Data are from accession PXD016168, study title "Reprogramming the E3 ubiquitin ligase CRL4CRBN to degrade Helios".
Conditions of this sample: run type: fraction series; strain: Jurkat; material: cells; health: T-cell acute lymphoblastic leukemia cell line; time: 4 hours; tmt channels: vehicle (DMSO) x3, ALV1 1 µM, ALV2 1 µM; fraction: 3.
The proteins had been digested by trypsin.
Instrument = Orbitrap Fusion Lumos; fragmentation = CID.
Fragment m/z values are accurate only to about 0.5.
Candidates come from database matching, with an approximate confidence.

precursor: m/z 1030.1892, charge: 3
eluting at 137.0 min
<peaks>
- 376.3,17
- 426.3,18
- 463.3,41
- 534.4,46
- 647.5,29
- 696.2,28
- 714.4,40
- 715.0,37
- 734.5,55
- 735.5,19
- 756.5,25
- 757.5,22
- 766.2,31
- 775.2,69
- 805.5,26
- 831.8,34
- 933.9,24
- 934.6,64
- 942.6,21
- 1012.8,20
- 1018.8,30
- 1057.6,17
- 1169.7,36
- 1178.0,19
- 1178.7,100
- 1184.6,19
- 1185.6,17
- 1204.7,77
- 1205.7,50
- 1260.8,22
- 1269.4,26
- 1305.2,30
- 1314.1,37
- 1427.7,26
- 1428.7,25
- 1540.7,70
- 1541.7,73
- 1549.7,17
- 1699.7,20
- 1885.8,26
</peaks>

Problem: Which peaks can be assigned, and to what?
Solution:
y1 +K[TMT6plex] 376.3
y2 +S 463.3
y3 +A 534.4
y4 +L 647.5
y5 +S 734.5
y6 +A 805.5
y11 1204.7
y12++ +W 696.2
y14++ +GT 775.2
y15++ +I 831.8
b2 +[TMT6plex]-PV 426.3
b5 +SGW 756.5
b7 +GE 942.6
b10 +GGQ 1184.6
b12 +NE 1427.7
b12++ 714.4
b13 +I 1540.7
b22++ 1178.0
b25++ +SLA 1314.1
b16-H2O++ 933.9
y5 isotope 735.5
b10 isotope 1185.6
y11 isotope 1205.7
b12 isotope 1428.7
b13 isotope 1541.7

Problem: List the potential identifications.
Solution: [TMT6plex]-PVSGWGEGGQNEIGTWGNGGNASLASK[TMT6plex] [high, 99%]

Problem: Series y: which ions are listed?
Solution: y1, y2, y3, y4, y5, y6, y11, y12, y14 and y15.

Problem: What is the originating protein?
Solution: Trinucleotide repeat-containing gene 6B protein (TNRC6B, Q9UPQ9), residues 768 to 794.

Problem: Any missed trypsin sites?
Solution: Missed cleavages: none.

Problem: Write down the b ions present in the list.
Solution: b2, b5, b7, b10, b12, b13, b22 and b25.